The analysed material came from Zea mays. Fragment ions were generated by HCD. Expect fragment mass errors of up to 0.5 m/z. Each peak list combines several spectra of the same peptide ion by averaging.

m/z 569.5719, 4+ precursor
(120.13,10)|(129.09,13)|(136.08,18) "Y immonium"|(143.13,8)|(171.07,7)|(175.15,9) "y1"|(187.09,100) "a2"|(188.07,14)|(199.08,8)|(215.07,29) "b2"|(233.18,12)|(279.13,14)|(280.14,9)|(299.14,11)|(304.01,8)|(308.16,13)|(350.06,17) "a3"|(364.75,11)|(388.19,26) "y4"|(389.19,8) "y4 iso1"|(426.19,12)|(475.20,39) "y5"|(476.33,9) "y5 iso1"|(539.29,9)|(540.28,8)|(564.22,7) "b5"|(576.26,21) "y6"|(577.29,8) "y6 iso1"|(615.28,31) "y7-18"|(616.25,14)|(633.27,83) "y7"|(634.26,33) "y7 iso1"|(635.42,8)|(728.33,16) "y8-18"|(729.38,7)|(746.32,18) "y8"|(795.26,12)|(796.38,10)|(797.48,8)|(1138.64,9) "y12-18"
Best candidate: TLYDAVQSIKPTVLIGTSGVGR
Confidence: fairly confident, 90%
Alternative assignments: none found
Theoretical neutral mass: 2274.2583 Da; Share of listed intensity explained: 68%; Backbone bonds with an ion: 8 of 21; Protein: NADP-dependent malic enzyme, chloroplastic (MOD1, P16243); Position in protein: 447-468; Stretches of unproven order: T1-L2, Y3-A5, V6-L14, G19-G21